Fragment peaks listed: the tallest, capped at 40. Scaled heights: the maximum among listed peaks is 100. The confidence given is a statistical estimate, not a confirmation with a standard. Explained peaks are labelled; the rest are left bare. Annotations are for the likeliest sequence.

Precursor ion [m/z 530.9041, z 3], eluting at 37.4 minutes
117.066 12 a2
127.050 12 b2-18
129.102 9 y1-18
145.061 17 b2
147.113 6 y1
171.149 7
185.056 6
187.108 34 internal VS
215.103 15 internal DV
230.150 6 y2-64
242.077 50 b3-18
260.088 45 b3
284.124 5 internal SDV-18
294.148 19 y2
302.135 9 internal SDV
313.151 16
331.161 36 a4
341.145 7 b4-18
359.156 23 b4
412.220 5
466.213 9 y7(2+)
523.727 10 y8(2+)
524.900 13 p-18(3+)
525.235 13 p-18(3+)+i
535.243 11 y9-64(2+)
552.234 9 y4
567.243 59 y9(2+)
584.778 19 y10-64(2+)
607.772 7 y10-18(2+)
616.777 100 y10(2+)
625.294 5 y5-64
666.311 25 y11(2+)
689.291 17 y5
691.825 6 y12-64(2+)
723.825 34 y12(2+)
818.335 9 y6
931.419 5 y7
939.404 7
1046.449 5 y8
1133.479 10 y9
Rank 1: GSDVVSDLEHEEM[+15.9949]K [very strong]
Elemental formula: C64H103N17O28S | Matched intensity: 94% | Backbone bonds with an ion: 11 of 13 | From protein: Cilia- and flagella-associated protein 36 (CFAP36, Q96G28) | Residues: 142-155 | Species: Homo sapiens | Observed mass: 1589.690 Da

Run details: organism=Homo sapiens. Fragmentation | HCD.